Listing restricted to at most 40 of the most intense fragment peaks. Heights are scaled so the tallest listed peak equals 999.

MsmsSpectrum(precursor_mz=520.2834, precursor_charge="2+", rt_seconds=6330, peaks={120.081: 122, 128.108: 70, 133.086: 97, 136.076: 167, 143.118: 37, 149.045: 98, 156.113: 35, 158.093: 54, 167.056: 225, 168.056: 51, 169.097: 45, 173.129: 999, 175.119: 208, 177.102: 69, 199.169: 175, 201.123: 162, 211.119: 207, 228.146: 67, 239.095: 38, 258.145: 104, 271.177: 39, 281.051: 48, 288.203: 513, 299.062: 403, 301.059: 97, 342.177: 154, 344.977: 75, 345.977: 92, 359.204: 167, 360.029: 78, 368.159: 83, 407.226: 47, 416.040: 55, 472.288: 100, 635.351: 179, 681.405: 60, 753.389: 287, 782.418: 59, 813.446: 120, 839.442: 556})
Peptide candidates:
* SIGFYLPSR	almost certain
Modifications: none | Elemental formula: C49H74N12O13 | Monoisotopic mass: 1038.5498 Da | Explained intensity: 50% | Backbone bonds with an ion: 6 of 8 | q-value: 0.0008 | Protein's organism: Canis lupus
Matched peaks:
- 175.119: y1 +R
- 359.204: y3 +PS
- 472.288: y4 +L
- 635.351: y5 +Y
- 782.418: y6 +F
- 839.442: y7 +G
- 201.123: b2 +SI
- 258.145: b3 +G
- 158.093: y1-17
- 342.177: y3-17
- 173.129: a2
- 368.159: internal GFY
- 120.081: immonium F
- 136.076: immonium Y

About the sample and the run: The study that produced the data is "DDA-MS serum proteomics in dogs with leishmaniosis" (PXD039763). The origin of the sample is Canis lupus familiaris. Pooled serum digested with trypsin, optionally ProteoMiner-enriched or SCX-fractionated (100, 200, 400 mM NH4HCO3); iRT peptides added; nanoLC 120 min gradient, Q Exactive Plus DDA Top10. The sample: material: serum; extract: SCX elution 100 mM NH4HCO3. Proteins were subjected to digestion with trypsin.